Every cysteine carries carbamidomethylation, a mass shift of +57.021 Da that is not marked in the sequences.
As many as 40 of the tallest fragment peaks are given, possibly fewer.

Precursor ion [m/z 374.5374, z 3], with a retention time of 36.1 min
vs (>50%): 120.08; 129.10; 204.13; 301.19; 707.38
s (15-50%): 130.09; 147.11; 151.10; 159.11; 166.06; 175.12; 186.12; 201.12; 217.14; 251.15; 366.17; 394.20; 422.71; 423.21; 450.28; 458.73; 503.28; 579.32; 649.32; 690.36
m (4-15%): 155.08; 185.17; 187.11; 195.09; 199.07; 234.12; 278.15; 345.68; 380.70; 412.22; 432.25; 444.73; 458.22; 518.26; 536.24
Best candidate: VESVQEFRK (very strong, 99%)
Mods: none
Molecular formula: C49H80N14O16
Share of listed intensity explained: 38%
Backbone bonds with an ion: 4 of 8
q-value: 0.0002
Precursor neutral mass: 1120.590 Da
Fragment ions: [(120.08, "F immonium"), (707.38, "y5"), (129.10, "y1-H2O"), (147.11, "y1"), (201.12, "a2"), (579.32, "y4"), (130.09, "y1-NH3"), (450.28, "y3"), (690.36, "y5-NH3"), (345.68, "y5-NH3^2")]

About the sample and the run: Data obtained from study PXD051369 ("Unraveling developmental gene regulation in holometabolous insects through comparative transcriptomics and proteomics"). Sample from Bombyx mori. The sample: material: whole animal; time: egg, freshly laid (white); stage: egg. Protease for the digest: trypsin. Fragmentation: HCD; instrument: Orbitrap Exploris 480.